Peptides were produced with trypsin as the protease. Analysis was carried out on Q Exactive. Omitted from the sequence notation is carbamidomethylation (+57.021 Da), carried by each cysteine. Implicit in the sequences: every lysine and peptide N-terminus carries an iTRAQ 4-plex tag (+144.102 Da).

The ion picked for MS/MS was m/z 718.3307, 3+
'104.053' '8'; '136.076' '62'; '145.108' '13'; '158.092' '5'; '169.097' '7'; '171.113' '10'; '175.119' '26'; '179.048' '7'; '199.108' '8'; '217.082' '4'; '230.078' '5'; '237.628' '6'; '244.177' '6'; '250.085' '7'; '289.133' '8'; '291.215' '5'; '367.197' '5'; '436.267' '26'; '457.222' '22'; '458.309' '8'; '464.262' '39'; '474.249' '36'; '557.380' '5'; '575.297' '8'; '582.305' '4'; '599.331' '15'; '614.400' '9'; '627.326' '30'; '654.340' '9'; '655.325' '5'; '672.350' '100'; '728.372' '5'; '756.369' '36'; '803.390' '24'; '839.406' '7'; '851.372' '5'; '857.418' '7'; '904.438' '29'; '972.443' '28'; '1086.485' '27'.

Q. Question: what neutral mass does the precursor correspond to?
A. Mass (neutral) 2151.970 Da, computed as (m/z − 1.00728) × 3.

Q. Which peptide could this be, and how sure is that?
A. VGYYETDNYTMPTPAMR
Confidence: 0.99

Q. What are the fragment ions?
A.
y1 +R	175.12
y4 +PAM	474.25
y4++	237.63
y5 +T	575.30
y6 +P	672.35
y7 +M	803.39
y8 +T	904.44
b1 +V	244.18
b3 +GY	464.26
b4 +Y	627.33
b5 +E	756.37
b6 +T	857.42
b7 +D	972.44
b8 +N	1086.49
y1-NH3	158.09
y2-NH3	289.13
y4-NH3	457.22
y6-H2O	654.34
y6-NH3	655.33
b6-H2O	839.41
a3	436.27
a4	599.33
a5	728.37
PA internal	169.10
PT-CO internal	171.11
PT internal	199.11
TD internal	217.08
DN internal	230.08
PTPA internal	367.20
imm(M)	104.05
imm(Y)	136.08
intact tag	145.11

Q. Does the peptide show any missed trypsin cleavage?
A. None were missed.

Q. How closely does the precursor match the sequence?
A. -1.1 ppm, based on a calculated m/z of 718.3315.